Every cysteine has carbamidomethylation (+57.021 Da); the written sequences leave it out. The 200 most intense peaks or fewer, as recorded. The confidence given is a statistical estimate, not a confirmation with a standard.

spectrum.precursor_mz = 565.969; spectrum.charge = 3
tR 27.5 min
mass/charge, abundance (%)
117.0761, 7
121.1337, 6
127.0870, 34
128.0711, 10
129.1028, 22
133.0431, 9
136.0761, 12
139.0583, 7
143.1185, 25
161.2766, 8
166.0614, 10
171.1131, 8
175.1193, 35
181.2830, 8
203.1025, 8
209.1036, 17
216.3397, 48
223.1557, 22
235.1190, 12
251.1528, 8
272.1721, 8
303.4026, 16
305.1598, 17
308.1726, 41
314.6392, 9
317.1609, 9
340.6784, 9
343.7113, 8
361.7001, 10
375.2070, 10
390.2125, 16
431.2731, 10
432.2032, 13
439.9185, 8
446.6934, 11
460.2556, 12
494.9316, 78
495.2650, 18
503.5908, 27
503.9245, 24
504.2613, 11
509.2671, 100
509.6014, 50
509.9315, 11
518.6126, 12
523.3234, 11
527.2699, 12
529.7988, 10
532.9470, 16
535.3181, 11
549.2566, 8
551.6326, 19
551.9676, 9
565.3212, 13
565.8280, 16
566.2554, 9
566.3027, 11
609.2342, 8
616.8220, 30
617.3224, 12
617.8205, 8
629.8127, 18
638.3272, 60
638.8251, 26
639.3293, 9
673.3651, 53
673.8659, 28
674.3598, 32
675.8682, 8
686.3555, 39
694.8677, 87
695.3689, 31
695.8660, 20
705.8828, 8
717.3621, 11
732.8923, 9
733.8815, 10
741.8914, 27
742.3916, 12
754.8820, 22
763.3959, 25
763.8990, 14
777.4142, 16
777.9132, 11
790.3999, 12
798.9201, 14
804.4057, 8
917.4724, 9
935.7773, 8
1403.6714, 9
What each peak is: 143.1185 a2+; 171.1131 b2+; 175.1193 y1+; 308.1726 b3+; 390.2125 b7++; 509.2671 y13+++; 509.6014 y13+++ isotope; 509.9315 y13+++ 2nd isotope; 532.9470 y14+++; 629.8127 y11-NH3++; 638.3272 y11++; 638.8251 y11++ isotope; 639.3293 y11++ 2nd isotope; 686.3555 y12-NH3++; 694.8677 y12++; 695.3689 y12++ isotope; 695.8660 y12++ 2nd isotope; 717.3621 y6+; 754.8820 y13-NH3++; 763.3959 y13++; 763.8990 y13++ isotope; 790.3999 y14-NH3++; 798.9201 y14++
Proposed peptide: VAHISRDLSGGEK[Carbamyl]QR (confidence 25%)
Measured neutral mass: 1694.885 Da

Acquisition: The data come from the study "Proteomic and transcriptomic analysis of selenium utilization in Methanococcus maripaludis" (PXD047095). The sample under study is from Methanococcus maripaludis. Sample conditions: strain: JJ (DSM 2067); genome: CP026606; material: cells; medium: McSe medium. enzyme=trypsin. Spectra were recorded on Q Exactive using HCD fragmentation.